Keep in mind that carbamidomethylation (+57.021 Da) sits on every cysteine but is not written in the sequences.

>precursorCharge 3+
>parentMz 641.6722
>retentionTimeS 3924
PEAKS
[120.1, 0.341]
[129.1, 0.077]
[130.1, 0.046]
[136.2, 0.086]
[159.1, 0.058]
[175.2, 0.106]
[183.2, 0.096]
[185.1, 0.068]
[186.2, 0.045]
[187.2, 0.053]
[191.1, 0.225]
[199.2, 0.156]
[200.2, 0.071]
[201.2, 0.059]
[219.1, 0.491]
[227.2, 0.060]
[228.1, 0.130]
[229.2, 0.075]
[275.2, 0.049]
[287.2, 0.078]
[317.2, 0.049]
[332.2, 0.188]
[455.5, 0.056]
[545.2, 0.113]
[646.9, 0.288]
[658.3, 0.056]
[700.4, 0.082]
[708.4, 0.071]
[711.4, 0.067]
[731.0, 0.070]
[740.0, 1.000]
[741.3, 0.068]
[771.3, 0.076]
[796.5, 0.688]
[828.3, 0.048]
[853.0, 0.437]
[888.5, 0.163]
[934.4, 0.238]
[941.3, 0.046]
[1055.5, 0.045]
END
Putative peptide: FALIGESRDPEYTVGLR
Certainty: high
Not ruled out: none
Modifications: none | Formula: C86H135N23O27 | Theoretical neutral mass: 1921.9898 Da | Share of listed intensity explained: 75% | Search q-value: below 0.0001 | Measured neutral mass: 1921.995 Da | Order not fixed by the main ion series: S7-D9, P10-E11, T13-L16
Fragment ions:
| m/z | ion |
|---|---|
| 120.1 | imm F |
| 136.2 | imm Y |
| 175.2 | y1+ |
| 191.1 | a2+ |
| 219.1 | b2+ |
| 332.2 | b3+ |
| 545.2 | y5+ |
| 646.9 | y11++ |
| 700.4 | b7-H2O+ |
| 708.4 | y6+ |
| 711.4 | y12++ |
| 731.0 | y13-H2O++ |
| 740.0 | y13++ |
| 796.5 | y14++ |
| 853.0 | y15++ |
| 888.5 | y16++ |
| 934.4 | y8+ |

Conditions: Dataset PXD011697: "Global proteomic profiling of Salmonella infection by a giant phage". Biological source: Salmonella phage SPN3US. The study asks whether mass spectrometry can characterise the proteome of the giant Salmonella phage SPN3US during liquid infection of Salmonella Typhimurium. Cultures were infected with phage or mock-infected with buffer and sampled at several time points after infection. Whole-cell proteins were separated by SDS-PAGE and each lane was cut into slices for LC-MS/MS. The sample was digested using trypsin. MS/MS acquired on Orbitrap Fusion Lumos. Fragments were measured at unit resolution, so match them within 0.5 m/z.